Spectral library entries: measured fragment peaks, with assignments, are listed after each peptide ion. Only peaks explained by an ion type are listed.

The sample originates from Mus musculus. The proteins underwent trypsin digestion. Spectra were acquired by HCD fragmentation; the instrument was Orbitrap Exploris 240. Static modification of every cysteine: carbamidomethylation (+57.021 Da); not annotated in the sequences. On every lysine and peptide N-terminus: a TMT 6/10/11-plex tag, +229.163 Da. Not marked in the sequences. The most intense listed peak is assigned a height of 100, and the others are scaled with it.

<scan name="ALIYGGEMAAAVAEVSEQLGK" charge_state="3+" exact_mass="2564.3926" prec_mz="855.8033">
<moz>136.075 230.169 242.150 376.275 433.297 527.375 546.381 690.437 803.481 890.513 933.524 989.584 1064.563 1118.630 1135.605 1189.664 1206.636 1277.675</moz>
<abundance>15.1 47.3 9.3 54.4 61.8 19.2 30.1 12.2 19.6 39.7 100.0 14.2 20.3 11.7 13.8 21.0 13.4 18.0</abundance>
<label>"imm. Y" "whole tag" "AAV internal" "y1" "y2" "b3" "y3" "b4" "y5" "y6" "b7" "y7" "b8" "y8" "b9" "y9" "b10" "b11"</label>
</scan>
Estimated probability: 99%

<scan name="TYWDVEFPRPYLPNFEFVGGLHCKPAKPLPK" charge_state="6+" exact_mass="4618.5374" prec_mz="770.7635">
<moz>110.071 120.081 212.103 230.170 249.123 277.118 331.217 359.171 376.275 473.328 488.213 494.281 520.865 522.695 576.038 604.909 621.724 678.426 680.360 683.464 697.433 712.363 730.455 779.478 783.538 795.386 822.492 842.421 863.555 871.515 894.454 898.963 909.529 932.081 1004.510 1023.497 1045.646 1078.044 1134.053 1142.566 1170.566 1208.813</moz>
<abundance>6.8 100.0 16.0 23.8 5.8 5.9 5.1 3.9 4.9 26.7 3.2 6.6 3.2 3.1 6.5 17.3 12.8 8.3 3.7 21.4 50.7 5.3 28.0 35.4 4.9 28.7 13.7 22.9 8.1 7.5 7.4 53.9 3.0 4.7 44.3 12.9 7.0 5.8 5.5 14.7 4.8 6.6</abundance>
<label>"imm. H" "imm. F" "PN internal" "whole tag" "EF-CO internal" "EF internal" "b1" "PNF internal" "y1" "y2" "PNFE internal" "b2" "y5^2" "y8^3" "y9^3" "y7^2" "y10^3" "y12^3" "b3" "y4" "y13^3" "b9^2" "y14^3" "y15^3" "y8^2" "b4" "y16^3" "b11^2" "y9^2" "y17^3" "b5" "b12^2" "y18^3" "y10^2" "b14^2" "b6" "y13^2" "b15^2" "b16-NH3^2" "b16^2" "b7" "y7"</label>
</scan>
Estimated probability: 99%

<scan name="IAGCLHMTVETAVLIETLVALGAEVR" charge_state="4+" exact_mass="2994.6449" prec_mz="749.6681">
<moz>110.071 158.092 175.118 187.144 199.180 201.123 215.138 227.175 230.170 243.133 257.160 274.186 414.290 441.246 474.266 506.766 531.287 548.286 557.289 597.817 606.822 644.370 671.344 697.400 712.862 715.407 721.868 744.430 757.386 806.920 814.475 863.465 863.965 927.562 1028.609 1157.645</moz>
<abundance>27.5 7.4 23.6 6.6 13.4 5.8 7.8 7.5 13.4 11.1 5.6 20.3 8.5 16.1 10.0 14.7 66.7 7.0 18.2 20.9 25.0 47.4 40.4 5.7 68.3 61.3 40.5 5.8 92.4 100.0 60.3 21.8 29.9 12.1 16.5 12.9</abundance>
<label>"imm. H" "y1-NH3" "y1" "TL-CO internal" "LI-CO internal" "TV internal" "TL internal" "LI internal" "whole tag" "IE internal" "y2-NH3" "y2" "b2" "b6^2" "y4" "b7^2" "y5" "b8-H2O^2" "b8^2" "b9-H2O^2" "b9^2" "y6" "b10^2" "y7-H2O" "b11-H2O^2" "y7" "b11^2" "b5" "b12^2" "b13^2" "y8" "b14^2" "b14^2 isotope" "y9" "y10" "y11"</label>
</scan>
Estimated probability: 99%

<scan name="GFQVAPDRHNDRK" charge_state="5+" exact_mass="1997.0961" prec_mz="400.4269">
<moz>110.071 120.081 230.170 259.196 266.692 287.191 352.207 376.275 390.550 406.265 422.900 434.260 446.579 449.757 479.602 519.294 522.288 522.622 534.323 545.291 562.318 576.806 625.333 633.846 644.362 661.387</moz>
<abundance>29.3 61.3 52.9 11.0 19.0 53.3 32.4 14.9 5.2 20.2 100.0 48.8 71.4 9.9 58.6 4.8 3.8 5.1 9.3 4.7 48.9 14.9 16.8 7.4 5.6 9.7</abundance>
<label>"imm. H" "imm. F" "whole tag" "a1" "y2^2" "b1" "y6^3" "y1" "y7^3" "a2" "y8^3" "b2" "y9^3" "y5^2" "y10^3" "y6-NH3^2" "y11^3" "y11^3 isotope" "a3" "b3-NH3" "b3" "y7-NH3^2" "y8-NH3^2" "y8^2" "b4-NH3" "b4"</label>
</scan>
Estimated probability: 99%